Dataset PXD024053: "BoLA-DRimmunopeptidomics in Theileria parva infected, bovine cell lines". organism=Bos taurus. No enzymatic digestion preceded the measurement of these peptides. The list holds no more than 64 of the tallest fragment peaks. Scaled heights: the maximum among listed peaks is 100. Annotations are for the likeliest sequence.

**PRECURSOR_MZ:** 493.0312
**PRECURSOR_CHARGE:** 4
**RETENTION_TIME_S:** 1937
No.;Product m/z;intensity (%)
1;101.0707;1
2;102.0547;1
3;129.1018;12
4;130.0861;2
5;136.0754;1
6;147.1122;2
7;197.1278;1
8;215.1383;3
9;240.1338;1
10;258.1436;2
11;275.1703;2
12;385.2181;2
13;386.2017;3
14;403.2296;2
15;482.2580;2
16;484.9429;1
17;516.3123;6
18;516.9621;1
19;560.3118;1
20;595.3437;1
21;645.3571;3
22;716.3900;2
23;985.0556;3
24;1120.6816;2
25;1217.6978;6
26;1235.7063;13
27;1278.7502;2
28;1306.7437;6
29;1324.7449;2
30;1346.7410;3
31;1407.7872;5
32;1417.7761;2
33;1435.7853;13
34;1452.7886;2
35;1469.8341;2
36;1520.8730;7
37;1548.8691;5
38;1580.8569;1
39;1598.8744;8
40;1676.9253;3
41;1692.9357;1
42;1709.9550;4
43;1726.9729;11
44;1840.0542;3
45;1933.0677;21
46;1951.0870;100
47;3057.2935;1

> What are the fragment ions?
1235.7063 (b10-18) | 1435.7853 (b12-18) | 129.1018 (y1-18) | 1726.9729 (y14) | 1598.8744 (y13) | 1306.7437 (b11-18) | 516.3123 (y4) | 1548.8691 (b13-18) | 1709.9550 (y14-17) | 1676.9253 (b14-18) | 1840.0542 (y15) | 215.1383 (a2) | 386.2017 (y3-17) | 985.0556 (prec^2) | 645.3571 (y5) | 716.3900 (y6) | 1120.6816 (b9-18) | 147.1122 (y1) | 385.2181 (y3-18) | 1469.8341 (y12) | 482.2580 (b4-18) | 403.2296 (y3) | 1324.7449 (b11) | 275.1703 (y2) | 258.1436 (y2-17) | 130.0861 (y1-17) | 595.3437 (b5-18) | 102.0547 (a1) | 101.0707 (imm. Q) | 1580.8569 (y13-18)

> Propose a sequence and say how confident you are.
  ELKEIIRQKDAELQQK | 99%

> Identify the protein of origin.
Golgin B1 (GOLGB1, A0AAA9SMB5), residues 62 to 77.